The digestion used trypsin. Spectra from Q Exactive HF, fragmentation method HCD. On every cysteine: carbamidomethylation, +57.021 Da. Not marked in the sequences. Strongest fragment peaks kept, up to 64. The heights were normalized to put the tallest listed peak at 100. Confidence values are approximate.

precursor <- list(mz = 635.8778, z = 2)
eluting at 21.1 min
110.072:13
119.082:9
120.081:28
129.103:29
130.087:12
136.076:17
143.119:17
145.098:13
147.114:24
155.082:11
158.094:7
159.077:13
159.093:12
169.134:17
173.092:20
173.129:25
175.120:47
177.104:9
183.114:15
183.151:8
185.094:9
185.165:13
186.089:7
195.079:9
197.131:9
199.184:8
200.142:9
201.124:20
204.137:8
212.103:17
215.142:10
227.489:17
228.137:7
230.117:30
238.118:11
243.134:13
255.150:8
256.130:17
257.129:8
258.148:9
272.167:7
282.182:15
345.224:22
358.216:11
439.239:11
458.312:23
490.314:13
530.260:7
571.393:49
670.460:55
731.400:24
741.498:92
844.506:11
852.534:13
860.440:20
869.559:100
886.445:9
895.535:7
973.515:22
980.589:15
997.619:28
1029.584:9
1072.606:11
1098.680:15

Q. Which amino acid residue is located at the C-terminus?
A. R, that is, arginine.

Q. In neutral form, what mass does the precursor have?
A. The expression (m/z − 1.00728) × 2 evaluates to 1269.741 Da.

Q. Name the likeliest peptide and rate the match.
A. ATTQQAVILAVR (very strong, 99%)

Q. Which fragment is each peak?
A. 869.559 y8, 741.498 y7, 670.460 y6, 571.393 y5, 175.120 y1, 997.619 y9, 458.312 y4, 345.224 y3, 173.092 b2, 256.130 b3-H2O, 980.589 y9-NH3, 1098.680 y10, 145.098 a2, 852.534 y8-NH3, 155.082 b2-H2O, 530.260 b5, 158.094 y1-NH3